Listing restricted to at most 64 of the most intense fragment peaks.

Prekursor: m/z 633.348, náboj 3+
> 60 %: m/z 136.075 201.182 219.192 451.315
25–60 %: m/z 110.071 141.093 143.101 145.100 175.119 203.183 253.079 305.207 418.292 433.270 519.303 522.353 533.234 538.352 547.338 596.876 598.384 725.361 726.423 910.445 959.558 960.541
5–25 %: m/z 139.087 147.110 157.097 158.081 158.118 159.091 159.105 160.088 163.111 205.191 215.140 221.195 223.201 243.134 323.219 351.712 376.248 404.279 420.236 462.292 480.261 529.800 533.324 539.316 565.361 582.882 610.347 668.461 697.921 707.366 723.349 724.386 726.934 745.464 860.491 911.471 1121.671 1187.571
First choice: [iTRAQ8plex]-AYANADYGGIFK[iTRAQ8plex] - confident, 99%
Formula: C74[13C]14H132N20[15N]2O24; Monoisotopic mass: 1897.0195 Da; Intensity explained: 22%; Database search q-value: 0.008; Neutral mass: 1897.022 Da
Ion assignments: 451.32 (y1) | 136.08 (immonium Y) | 598.38 (y2) | 910.45 (b6) | 376.25 (b1) | 539.32 (b2) | 724.39 (b4) | 1187.57 (b9) | 610.35 (b3) | 707.37 (b4-NH3)

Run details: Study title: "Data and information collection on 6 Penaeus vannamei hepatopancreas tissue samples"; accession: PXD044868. Species sampled: Penaeus vannamei. Experimental condition: material: hepatopancreas; treatment: white spot syndrome virus infection; time: 12 h post infection. Cleaved with trypsin. The mass spectrometer was Q Exactive HF.